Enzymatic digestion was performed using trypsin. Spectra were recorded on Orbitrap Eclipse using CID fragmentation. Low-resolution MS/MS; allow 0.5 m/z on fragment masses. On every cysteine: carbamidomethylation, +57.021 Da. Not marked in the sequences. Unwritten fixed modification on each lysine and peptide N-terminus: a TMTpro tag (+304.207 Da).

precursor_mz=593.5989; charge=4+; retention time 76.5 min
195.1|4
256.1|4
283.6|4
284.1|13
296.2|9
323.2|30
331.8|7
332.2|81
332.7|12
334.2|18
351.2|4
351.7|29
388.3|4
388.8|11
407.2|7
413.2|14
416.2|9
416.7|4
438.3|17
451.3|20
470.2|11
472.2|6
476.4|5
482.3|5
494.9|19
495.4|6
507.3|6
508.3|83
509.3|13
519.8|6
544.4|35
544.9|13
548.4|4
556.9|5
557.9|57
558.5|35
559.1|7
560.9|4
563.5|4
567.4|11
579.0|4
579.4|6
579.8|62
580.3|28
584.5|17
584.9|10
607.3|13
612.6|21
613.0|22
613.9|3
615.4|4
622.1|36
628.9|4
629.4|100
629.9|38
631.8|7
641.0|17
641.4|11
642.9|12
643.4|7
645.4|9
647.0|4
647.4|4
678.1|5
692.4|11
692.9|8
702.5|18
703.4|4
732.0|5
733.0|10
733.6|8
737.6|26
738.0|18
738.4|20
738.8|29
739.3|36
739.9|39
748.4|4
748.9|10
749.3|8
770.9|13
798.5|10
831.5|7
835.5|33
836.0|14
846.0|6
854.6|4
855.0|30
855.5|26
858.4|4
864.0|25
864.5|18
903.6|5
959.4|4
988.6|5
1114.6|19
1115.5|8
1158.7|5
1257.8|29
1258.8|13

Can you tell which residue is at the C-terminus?
K (lysine).

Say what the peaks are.
323.2 (y3^2+ or b3-18^2+), 332.2 (b3^2+), 351.7 (y4^2+), 388.8 (b4^2+), 416.2 (y5^2+), 438.3 (b5^2+), 451.3 (y1), 494.9 (b6^2+), 508.3 (y2), 509.3 (y2 isotope), 544.4 (b7^2+), 548.4 (b2), 557.9 (y7^2+), 579.8 (b8^2+), 607.3 (y8^2+), 622.1 (b14^3+), 629.4 (b9^2+), 642.9 (y9^2+), 645.4 (y3), 678.1 (b10^2+), 692.4 (y10^2+), 702.5 (y4), 703.4 (y4 isotope), 748.9 (y11^2+), 770.9 (b11^2+), 798.5 (y12^2+), 831.5 (y5), 835.5 (b12^2+), 855.0 (y13^2+), 858.4 (b5-17), 864.0 (b13^2+), 988.6 (b6), 1114.6 (y7), 1115.5 (y7 isotope), 1158.7 (b8), 1257.8 (b9), 1258.8 (b9 isotope)

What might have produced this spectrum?
1. RSDIVIVAVPWEGHGK	very high

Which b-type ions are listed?
b2, b3, b4, b5, b6, b7, b8, b9, b10, b11, b12, b13 and b14.

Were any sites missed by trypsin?
Yes, 1: after R1.

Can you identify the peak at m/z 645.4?
Ion: y3. m/z: 645.4. Corresponds to the last 3 residues (HGK), charge 1+.